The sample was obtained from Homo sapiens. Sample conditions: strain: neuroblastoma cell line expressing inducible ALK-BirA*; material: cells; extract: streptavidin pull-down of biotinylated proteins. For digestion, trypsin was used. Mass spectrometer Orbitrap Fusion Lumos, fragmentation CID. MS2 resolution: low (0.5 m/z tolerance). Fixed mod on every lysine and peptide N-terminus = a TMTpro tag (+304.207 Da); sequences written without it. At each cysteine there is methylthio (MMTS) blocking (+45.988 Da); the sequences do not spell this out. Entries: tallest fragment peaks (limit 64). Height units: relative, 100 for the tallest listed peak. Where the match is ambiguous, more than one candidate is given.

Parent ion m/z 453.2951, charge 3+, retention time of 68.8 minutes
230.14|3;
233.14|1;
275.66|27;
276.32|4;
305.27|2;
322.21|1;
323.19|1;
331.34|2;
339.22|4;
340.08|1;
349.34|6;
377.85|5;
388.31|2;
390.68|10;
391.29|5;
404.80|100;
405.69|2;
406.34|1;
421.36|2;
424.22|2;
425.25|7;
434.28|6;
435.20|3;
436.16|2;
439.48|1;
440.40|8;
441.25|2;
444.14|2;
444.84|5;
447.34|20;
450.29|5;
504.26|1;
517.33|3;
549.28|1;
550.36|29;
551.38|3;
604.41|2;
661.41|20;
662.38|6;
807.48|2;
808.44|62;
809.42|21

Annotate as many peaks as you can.
404.80: b5++
808.44: b5
550.36: y2
275.66: y2++
809.42: b5 isotope
447.34: precursor-H2O+++
661.41: b4
434.28: y1-NH3
349.34: y3++
662.38: b4 isotope
377.85: y4++
551.38: y2 isotope
517.33: b2
604.41: b3

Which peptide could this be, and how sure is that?
- VISGFVK, fairly confident